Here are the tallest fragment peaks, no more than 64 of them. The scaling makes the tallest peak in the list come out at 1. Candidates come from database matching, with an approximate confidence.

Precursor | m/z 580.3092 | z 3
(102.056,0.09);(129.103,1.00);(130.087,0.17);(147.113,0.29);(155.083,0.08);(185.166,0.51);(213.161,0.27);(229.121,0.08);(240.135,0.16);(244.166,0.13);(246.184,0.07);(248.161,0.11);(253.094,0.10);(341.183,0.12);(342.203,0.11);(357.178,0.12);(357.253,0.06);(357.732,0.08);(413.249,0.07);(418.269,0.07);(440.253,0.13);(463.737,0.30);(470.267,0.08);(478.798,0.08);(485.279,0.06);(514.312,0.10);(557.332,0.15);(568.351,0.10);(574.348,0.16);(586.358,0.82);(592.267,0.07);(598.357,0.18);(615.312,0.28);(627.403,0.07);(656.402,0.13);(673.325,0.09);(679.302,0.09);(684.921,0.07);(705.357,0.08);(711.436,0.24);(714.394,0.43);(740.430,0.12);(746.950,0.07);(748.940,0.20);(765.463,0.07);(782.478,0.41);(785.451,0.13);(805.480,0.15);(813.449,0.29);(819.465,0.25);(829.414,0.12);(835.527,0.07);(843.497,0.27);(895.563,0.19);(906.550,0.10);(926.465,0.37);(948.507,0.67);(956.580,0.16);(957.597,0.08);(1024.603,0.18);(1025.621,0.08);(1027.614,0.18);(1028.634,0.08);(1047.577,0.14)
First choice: LRSEEVVPGVFYDTK (prob. 90%)
Modified residues: none | Molecular formula: C79H123N19O25 | Precursor error: +6.9 ppm | Matched intensity: 28% | Cleavages seen: 6 of 14 | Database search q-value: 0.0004 | From protein: Large ribosomal subunit protein bL25 (rplY, Q72BR0) | Location: 23-37 | Protein's organism: Nitratidesulfovibrio vulgaris | Observed mass: 1737.906 Da | Stretches of unproven order: L1-E5, G9-V10, F11-D13
Peak identities: imm(E) = 102.056; y1-H2O+ = 129.103; y1-NH3+ = 130.087; y1+ = 147.113; y2+ = 248.161; y8++ = 463.737; b5+ = 615.312; y5+ = 673.325; a7+ = 785.451; b7+ = 813.449; y7+ = 829.414; y8+ = 926.465
Further peaks fit a co-eluting peptide: KLQDLLALEKPATAVK (3+, m/z 580.03): y2+ = 246.184; y4+ = 418.269; y6+ = 586.358; b5+ = 598.357; b7+ = 782.478; y8+ = 843.497; b8+ = 895.563; y9+ = 956.580; b9+ = 1024.603; y10+ = 1027.614

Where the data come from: The study's record names Nitratidesulfovibrio vulgaris str. Hildenborough and Methanococcus maripaludis S2. Sample details: material: whole cells; medium: CCMA medium, anaerobic, 37 °C; time: stationary phase. enzyme=trypsin. Which instrument and fragmentation? Orbitrap Exploris 480 and HCD.